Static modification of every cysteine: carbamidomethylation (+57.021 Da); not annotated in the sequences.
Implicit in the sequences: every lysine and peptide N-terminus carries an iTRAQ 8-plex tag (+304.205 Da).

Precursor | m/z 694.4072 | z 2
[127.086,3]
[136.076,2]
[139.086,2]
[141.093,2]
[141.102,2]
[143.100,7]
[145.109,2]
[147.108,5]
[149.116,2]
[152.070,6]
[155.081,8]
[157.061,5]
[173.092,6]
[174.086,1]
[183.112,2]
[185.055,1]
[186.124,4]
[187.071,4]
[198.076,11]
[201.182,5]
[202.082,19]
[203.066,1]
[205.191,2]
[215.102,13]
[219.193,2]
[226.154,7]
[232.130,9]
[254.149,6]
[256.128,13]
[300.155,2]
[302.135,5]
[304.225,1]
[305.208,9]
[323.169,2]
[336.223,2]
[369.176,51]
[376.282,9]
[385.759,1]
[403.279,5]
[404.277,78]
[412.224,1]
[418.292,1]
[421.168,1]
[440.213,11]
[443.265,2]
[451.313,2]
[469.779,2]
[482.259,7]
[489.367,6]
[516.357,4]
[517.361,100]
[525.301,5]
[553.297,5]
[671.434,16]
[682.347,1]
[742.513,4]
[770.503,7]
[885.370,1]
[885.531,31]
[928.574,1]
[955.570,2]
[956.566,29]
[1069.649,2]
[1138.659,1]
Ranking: {"VLPGVDALSNV": "99%"}
Intensity explained: 76%
Cleavages seen: 8 of 10
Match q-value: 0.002
From protein: Phosphoglycerate kinase (Q8AY84)
Residues whose order the peaks leave open: P3-G4, N10-V11
Labelled peaks: 517.36 [b2], 404.28 [b1], 369.18 [int PGVD], 885.53 [b6], 956.57 [b7], 202.08 [int SN], 671.43 [b4], 215.10 [y2-NH3], 440.21 [int PGVDA], 376.28 [a1], 305.21 [cleaved tag], 232.13 [y2], 155.08 [int PG], 770.50 [b5], 254.15 [int PGV], 489.37 [a2], 553.30 [int PGVDAL], 302.14 [y3-NH3], 187.07 [int DA], 742.51 [a5], 127.09 [int PG-CO], 1069.65 [b8], 300.16 [int DAL], 928.57 [a7], 174.09 [int SN-CO]

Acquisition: Cleavage enzyme: trypsin. The mass spectrometer used for acquisition was Q Exactive.